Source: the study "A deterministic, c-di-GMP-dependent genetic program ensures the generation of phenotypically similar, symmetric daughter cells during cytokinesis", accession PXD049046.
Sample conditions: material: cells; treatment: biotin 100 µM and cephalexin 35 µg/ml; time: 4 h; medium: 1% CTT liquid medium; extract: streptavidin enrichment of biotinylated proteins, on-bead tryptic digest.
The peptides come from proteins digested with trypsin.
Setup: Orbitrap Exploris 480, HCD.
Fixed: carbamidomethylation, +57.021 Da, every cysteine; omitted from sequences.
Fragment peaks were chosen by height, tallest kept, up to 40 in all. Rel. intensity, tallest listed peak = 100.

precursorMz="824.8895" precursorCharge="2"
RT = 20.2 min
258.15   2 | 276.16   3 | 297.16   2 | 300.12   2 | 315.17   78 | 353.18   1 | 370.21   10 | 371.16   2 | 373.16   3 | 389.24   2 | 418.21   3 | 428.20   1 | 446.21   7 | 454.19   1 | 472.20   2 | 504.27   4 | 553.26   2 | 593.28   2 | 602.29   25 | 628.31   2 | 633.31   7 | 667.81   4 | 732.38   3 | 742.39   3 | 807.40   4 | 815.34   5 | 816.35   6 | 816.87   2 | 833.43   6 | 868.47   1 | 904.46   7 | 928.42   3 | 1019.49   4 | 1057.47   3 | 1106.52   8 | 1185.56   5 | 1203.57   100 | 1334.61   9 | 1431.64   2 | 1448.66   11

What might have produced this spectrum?
TVNMPSDATVEDIEK (confidence 0.99)

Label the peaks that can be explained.
276.16 -> y2, 389.24 -> y3, 504.27 -> y4, 633.31 -> y5, 732.38 -> y6, 833.43 -> y7, 904.46 -> y8, 1019.49 -> y9, 1106.52 -> y10, 1203.57 -> y11, 602.29 -> y11 2+, 1334.61 -> y12, 667.81 -> y12 2+, 1448.66 -> y13, 315.17 -> b3, 446.21 -> b4, 816.35 -> b8, 258.15 -> y2-H2O, 1185.56 -> y11-H2O, 593.28 -> y11-H2O 2+, 1431.64 -> y13-NH3, 297.16 -> b3-H2O, 428.20 -> b4-H2O, 418.21 -> a4, 300.12 -> internal PSD, 371.16 -> internal PSDA, 472.20 -> internal PSDAT

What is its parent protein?
Vitamin B12-dependent ribonucleotide reductase (HNV28_26550, A0A7Y4IM96), residues 671 to 685; the same sequence is also encoded elsewhere (other genes: 1).

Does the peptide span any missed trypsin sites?
Missed cleavages: none.

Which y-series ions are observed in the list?
y2, y3, y4, y5, y6, y7, y8, y9, y10, y11, y12 and y13.

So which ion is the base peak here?
Peak m/z 1203.57 -> y11: the last 11 residues (PSDATVEDIEK), charge 1+.